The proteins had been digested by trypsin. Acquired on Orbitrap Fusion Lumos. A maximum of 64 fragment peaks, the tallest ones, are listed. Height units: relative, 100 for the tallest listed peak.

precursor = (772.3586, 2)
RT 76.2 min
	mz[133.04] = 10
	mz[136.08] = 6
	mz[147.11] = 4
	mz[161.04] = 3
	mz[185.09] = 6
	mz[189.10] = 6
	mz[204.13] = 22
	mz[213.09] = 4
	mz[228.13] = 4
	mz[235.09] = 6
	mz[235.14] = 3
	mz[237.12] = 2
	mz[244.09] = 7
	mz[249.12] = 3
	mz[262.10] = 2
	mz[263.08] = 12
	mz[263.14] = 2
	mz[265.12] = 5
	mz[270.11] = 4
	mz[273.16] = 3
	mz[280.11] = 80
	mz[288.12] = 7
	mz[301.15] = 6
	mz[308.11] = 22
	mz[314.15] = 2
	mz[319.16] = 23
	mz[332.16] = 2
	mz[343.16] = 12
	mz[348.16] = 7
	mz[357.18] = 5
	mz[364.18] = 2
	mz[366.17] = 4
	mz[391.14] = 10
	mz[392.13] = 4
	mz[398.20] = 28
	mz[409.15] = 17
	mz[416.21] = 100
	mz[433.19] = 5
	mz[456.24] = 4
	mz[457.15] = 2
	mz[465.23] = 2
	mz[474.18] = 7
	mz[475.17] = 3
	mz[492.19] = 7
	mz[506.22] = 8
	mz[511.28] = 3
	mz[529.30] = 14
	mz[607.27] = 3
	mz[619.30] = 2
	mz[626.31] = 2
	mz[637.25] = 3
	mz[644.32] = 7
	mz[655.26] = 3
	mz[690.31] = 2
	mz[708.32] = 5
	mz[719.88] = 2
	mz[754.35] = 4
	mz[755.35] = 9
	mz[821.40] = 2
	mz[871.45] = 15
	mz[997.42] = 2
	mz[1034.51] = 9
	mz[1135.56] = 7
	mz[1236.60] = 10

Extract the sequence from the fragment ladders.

The precursor at m/z 772.3586, charge 2+, has a neutral mass of 1542.703 Da.

Stepping through the y ions from the C-terminus, beginning from water plus a proton (19.018):
y1 147.11: +128.09 = K
y2 204.13: +57.02 = G
y3 319.16: +115.03 = a mass that would fit D
y4 416.21: +97.05 = P
y5 529.30: +113.09 = L/I
y6 644.32: +115.02 = D
y8 871.45: +227.13 = a gap that fits A + R, or L/I + N, or Q + V (order open)
y9 1034.51: +163.06 = Y
y10 1135.56: +101.05 = T
y11 1236.60: +101.04 = T
From the final y ion to the whole peptide (MH+): 307.11 = a gap that fits C(+57.02) + F (order open)

b ladder from the N-terminus, baseline proton = 1.007:
b2 308.11: +307.10 = a gap that fits C(+57.02) + F (order open)
b3 409.15: +101.04 = T

From these steps alone: [307.10 Da]TTY[227.13 Da]DLP[115.03 Da]GK. L stands for leucine or isoleucine, which have the same mass.

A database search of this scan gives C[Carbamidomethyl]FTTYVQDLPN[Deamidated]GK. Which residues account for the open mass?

307.10 Da is C[Carbamidomethyl]F, whose residues add up to 307.099.
227.13 Da is VQ, whose residues add up to 227.127.
115.03 Da is N[Deamidated], whose residues add up to 115.027.
Total: 1542.702 Da calculated, 1542.703 Da from the precursor.

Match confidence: 0.99
Explained peaks: 147.11 = y1, 204.13 = y2, 319.16 = y3, 416.21 = y4, 529.30 = y5, 644.32 = y6, 871.45 = y8, 1034.51 = y9, 1135.56 = y10, 1236.60 = y11, 308.11 = b2, 409.15 = b3, 301.15 = y3-H2O, 398.20 = y4-H2O, 626.31 = y6-H2O, 314.15 = y6-NH3 2+, 755.35 = y7-NH3, 391.14 = b3-H2O, 492.19 = b4-H2O, 655.26 = b5-H2O, 133.04 = a1, 280.11 = a2, 185.09 = PN[Deamidated]-CO internal, 213.09 = PN[Deamidated] internal, 228.13 = VQ internal, 235.14 = YV-CO internal, 237.12 = TY-CO internal, 244.09 = QD internal, 249.12 = FT internal, 263.14 = YV internal, 265.12 = TY internal, 270.11 = PN[Deamidated]G internal, 343.16 = VQD internal, 348.16 = TTY-H2O internal, 357.18 = QDL internal, 364.18 = TYV internal, 366.17 = TTY internal, 456.24 = VQDL internal, 465.23 = TTYV internal, 506.22 = YVQD internal, 136.08 = immonium Y